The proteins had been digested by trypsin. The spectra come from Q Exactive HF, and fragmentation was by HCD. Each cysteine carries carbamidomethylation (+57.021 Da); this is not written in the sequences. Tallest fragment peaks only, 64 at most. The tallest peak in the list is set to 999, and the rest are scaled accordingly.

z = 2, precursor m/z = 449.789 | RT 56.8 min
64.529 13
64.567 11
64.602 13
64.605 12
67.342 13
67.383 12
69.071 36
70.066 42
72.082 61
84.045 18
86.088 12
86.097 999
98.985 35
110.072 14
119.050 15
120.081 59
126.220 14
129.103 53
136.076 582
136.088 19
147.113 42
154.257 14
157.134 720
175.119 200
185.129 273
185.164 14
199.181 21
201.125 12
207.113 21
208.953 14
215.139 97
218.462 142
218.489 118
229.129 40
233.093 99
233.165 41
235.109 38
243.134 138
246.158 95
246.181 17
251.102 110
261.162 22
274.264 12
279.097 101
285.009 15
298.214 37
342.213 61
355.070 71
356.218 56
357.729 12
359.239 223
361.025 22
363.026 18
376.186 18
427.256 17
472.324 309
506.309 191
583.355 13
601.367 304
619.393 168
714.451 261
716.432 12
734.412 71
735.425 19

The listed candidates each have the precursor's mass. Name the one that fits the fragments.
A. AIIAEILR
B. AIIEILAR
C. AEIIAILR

Option B, AIIEILAR.

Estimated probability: 99%
Fragment ions: y1 = 175.119, y2 = 246.158, y3 = 359.239, y4 = 472.324, y5 = 601.367, y6 = 714.451, y6^2+ = 357.729, b2 = 185.129, b3 = 298.214, b4 = 427.256, y2-NH3 = 229.129, y3-NH3 = 342.213, y5-H2O = 583.355, a2 = 157.134, IE-CO internal = 215.139, IE internal = 243.134, IIE internal = 356.218, E-H2O immonium = 84.045, L/I immonium = 86.097